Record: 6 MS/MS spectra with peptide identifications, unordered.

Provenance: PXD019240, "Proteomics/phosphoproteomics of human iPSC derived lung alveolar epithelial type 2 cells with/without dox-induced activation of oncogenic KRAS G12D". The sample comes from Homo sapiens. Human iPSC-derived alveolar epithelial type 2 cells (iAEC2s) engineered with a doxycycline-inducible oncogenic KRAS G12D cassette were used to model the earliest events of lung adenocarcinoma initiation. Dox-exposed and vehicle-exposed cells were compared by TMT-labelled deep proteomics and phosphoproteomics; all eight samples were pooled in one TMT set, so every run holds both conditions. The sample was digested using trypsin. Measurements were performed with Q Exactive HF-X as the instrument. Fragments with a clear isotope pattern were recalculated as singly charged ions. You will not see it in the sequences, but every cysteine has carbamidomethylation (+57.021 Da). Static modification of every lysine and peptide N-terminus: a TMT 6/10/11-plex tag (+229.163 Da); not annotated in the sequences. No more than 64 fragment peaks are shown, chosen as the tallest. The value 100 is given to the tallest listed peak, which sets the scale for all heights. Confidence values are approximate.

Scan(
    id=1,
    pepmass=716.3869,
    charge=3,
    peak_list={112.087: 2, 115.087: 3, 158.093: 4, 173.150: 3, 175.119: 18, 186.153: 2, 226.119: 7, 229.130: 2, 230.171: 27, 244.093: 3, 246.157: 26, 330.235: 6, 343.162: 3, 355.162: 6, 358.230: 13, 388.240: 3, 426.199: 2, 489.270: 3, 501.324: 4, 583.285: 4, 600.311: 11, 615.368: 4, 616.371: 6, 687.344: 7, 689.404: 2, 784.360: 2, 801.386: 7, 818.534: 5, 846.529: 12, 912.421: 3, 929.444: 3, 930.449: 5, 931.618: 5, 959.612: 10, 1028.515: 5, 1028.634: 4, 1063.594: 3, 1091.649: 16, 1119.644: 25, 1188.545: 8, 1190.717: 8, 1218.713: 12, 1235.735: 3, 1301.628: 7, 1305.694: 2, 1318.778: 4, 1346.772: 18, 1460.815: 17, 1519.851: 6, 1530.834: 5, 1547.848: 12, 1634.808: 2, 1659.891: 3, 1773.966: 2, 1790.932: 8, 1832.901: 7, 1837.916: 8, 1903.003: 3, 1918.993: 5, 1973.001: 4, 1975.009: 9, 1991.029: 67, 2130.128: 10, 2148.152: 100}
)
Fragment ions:
| m/z | ion |
|---|---|
| 112.087 | immonium R-NH3 |
| 158.093 | y1-NH3+ |
| 175.119 | y1+ |
| 226.119 | internal-PQ |
| 229.130 | y2-NH3+ |
| 230.171 | intact tag |
| 246.157 | y2+ |
| 330.235 | a1+ |
| 355.162 | internal-PQE |
| 358.230 | b1+ |
| 426.199 | internal-PQEA |
| 489.270 | b2+ |
| 583.285 | y5-NH3+ |
| 600.311 | y5+ |
| 687.344 | y6+ |
| 784.360 | y7-NH3+ |
| 801.386 | y7+ |
| 818.534 | a3+ |
| 846.529 | b3+ |
| 912.421 | y8-NH3+ |
| 929.444 | y8+ |
| 931.618 | a4+ |
| 959.612 | b4+ |
| 1028.515 | y9+ |
| 1091.649 | a5+ |
| 1119.644 | b5+ |
| 1188.545 | y10+ |
| 1190.717 | a6+ |
| 1218.713 | b6+ |
| 1301.628 | y11+ |
| 1318.778 | a7+ |
| 1346.772 | b7+ |
| 1460.815 | b8+ |
| 1519.851 | a9+ |
| 1530.834 | b9-NH3+ |
| 1547.848 | b9+ |
Likeliest peptide: QMKLCVQNSPQEAR
Conf.: 0.99
PTMs: only the fixed ones
Precursor mass error: -0.2 ppm
Species: Homo sapiens

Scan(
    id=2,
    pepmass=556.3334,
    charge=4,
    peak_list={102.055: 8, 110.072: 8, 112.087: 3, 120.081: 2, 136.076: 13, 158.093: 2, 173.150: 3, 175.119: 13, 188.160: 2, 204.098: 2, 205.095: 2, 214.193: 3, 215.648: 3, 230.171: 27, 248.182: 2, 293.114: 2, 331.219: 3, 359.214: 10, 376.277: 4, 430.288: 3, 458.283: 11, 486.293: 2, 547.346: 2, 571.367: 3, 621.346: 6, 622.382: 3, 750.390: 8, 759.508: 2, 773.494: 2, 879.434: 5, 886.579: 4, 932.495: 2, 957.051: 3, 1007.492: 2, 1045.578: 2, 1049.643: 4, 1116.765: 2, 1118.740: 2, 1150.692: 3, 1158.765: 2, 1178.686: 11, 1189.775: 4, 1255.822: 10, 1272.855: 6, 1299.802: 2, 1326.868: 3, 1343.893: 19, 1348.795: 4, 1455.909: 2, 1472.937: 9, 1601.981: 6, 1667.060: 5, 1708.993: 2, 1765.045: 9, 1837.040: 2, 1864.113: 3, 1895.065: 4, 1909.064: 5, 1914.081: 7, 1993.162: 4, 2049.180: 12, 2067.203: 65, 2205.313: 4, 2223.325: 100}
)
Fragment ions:
| m/z | ion |
|---|---|
| 102.055 | immonium E |
| 112.087 | immonium R-NH3 |
| 136.076 | immonium Y |
| 158.093 | y1-NH3+ |
| 175.119 | y1+ |
| 230.171 | intact tag |
| 331.219 | a1+ |
| 359.214 | b1+ |
| 430.288 | a2+ |
| 458.283 | b2+ |
| 621.346 | b3+ |
| 750.390 | b4+ |
| 759.508 | y5+ |
| 879.434 | b5+ |
| 1007.492 | b7+ |
| 1116.765 | y6+ |
| 1255.822 | y8-NH3+ |
| 1272.855 | y8+ |
| 1326.868 | y9-NH3+ |
| 1343.893 | y9+ |
| 1455.909 | y10-NH3+ |
| 1472.937 | y10+ |
| 1601.981 | y11+ |
| 1765.045 | y12+ |
| 1864.113 | y13+ |
Likeliest peptide: EVYEEAGVKGKLGR
Conf.: 0.99
PTMs: only the fixed ones
Precursor mass error: +0.3 ppm

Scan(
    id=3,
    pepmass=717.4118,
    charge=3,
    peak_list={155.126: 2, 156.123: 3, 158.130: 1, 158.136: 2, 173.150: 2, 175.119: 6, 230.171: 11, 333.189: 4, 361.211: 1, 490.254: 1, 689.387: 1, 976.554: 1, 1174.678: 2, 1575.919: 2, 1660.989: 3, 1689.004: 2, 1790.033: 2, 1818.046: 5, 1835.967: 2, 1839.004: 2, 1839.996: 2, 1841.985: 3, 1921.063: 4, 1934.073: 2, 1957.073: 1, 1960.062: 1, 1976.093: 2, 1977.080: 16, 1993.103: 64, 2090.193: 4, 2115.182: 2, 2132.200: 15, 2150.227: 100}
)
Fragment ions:
| m/z | ion |
|---|---|
| 175.119 | y1+ |
| 230.171 | intact tag |
| 333.189 | y3+ |
| 361.211 | b1+ |
| 490.254 | b2+ |
| 976.554 | b4+ |
| 1174.678 | y8+ |
| 1575.919 | b7+ |
| 1660.989 | y10+ |
| 1689.004 | b8+ |
| 1790.033 | y11+ |
| 1818.046 | b9+ |
| 2150.227 | parent+ |
Likeliest peptide: MEKENQKLEASR
Conf.: 0.90
PTMs: only the fixed ones
Precursor mass error: +0.1 ppm
Species: Homo sapiens

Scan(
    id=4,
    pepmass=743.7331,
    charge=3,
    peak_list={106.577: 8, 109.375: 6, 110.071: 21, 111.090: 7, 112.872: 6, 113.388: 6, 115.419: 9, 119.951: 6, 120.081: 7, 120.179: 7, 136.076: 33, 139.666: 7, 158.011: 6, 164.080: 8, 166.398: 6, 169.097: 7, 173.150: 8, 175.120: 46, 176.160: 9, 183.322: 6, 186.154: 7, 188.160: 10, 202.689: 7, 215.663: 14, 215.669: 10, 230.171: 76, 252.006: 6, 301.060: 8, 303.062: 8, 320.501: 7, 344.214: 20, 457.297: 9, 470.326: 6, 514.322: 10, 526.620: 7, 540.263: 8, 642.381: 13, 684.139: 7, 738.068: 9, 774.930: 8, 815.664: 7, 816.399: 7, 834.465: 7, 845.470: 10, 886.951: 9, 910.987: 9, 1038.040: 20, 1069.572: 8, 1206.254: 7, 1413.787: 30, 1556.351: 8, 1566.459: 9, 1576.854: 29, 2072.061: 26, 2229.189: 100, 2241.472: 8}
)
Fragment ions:
| m/z | ion |
|---|---|
| 136.076 | immonium Y |
| 175.120 | y1+ |
| 230.171 | intact tag |
| 344.214 | b1+ |
| 457.297 | b2+ |
| 514.322 | b3+ |
| 540.263 | y4+ |
| 642.381 | b4+ |
| 738.068 | parent-NH3+++ |
| 816.399 | y6+ |
| 845.470 | b11++ |
| 886.951 | y13++ |
| 910.987 | b12++ |
| 1413.787 | b9+ |
| 1576.854 | b10+ |
| 2229.189 | parent+ |
Likeliest peptide: NLGQKENGNYIMYAR
Conf.: 0.99
PTMs: only the fixed ones
Precursor mass error: -0.1 ppm
Species: Homo sapiens

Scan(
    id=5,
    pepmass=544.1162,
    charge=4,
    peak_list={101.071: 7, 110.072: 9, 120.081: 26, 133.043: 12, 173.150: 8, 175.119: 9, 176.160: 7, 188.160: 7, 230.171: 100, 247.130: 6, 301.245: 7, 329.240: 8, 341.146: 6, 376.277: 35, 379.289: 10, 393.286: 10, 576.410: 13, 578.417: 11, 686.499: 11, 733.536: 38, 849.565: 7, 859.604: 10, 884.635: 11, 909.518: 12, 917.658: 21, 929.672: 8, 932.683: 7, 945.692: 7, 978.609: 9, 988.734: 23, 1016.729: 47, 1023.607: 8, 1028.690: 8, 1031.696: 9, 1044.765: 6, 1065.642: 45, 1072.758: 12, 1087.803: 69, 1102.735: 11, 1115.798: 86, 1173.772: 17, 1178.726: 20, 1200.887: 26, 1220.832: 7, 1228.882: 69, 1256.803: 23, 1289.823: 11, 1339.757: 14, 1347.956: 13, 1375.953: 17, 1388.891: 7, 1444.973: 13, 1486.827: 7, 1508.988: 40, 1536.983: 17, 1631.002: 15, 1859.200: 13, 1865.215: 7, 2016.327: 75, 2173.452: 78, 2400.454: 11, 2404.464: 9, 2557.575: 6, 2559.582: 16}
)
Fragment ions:
| m/z | ion |
|---|---|
| 230.171 | intact tag |
| 301.245 | a1+ |
| 329.240 | b1+ |
| 376.277 | y1+ |
| 393.286 | b3++ |
| 686.499 | b2+ |
| 733.536 | y2+ |
| 884.635 | b4+ |
| 917.658 | y4+ |
| 1028.690 | b6+ |
| 1256.803 | b8+ |
| 1289.823 | y8+ |
| 1388.891 | y9+ |
| 2173.452 | parent+ |
Likeliest peptide: VKVVSGIDLAKK
Conf.: 0.90
PTMs: only the fixed ones
Precursor mass error: -1.1 ppm
Species: Homo sapiens

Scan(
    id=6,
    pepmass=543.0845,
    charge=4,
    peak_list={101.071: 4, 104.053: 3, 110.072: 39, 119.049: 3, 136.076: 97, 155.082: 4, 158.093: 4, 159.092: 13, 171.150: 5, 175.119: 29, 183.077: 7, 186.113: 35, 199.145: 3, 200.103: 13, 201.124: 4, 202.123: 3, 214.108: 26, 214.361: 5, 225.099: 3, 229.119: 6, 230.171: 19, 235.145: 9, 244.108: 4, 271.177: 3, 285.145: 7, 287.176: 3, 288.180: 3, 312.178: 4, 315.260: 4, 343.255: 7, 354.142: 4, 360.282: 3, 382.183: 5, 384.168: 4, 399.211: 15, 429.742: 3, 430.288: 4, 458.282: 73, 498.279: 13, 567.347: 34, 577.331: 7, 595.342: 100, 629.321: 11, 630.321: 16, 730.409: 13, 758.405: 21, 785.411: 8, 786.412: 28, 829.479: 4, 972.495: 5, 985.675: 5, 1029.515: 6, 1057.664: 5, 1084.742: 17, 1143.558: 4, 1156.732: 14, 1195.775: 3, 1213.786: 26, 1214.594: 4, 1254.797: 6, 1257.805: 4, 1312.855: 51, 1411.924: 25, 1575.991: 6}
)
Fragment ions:
| m/z | ion |
|---|---|
| 110.072 | immonium H |
| 136.076 | immonium Y |
| 158.093 | y1-NH3+ |
| 171.150 | internal-VV-CO |
| 175.119 | y1+ |
| 199.145 | internal-VV |
| 201.124 | internal-VE-CO |
| 229.119 | internal-VE |
| 230.171 | intact tag |
| 271.177 | y2-NH3+ |
| 315.260 | a1+ |
| 343.255 | b1+ |
| 430.288 | a2+ |
| 458.282 | b2+ |
| 567.347 | a3+ |
| 577.331 | b3-H2O+ |
| 595.342 | b3+ |
| 730.409 | a4+ |
| 758.405 | b4+ |
| 985.675 | y6+ |
| 1084.742 | y7+ |
| 1195.775 | y8-H2O+ |
| 1213.786 | y8+ |
| 1312.855 | y9+ |
| 1411.924 | y10+ |
Likeliest peptide: IDHYVVEVNKLIIR
Conf.: 0.99
PTMs: only the fixed ones
Precursor mass error: +0.1 ppm
Species: Homo sapiens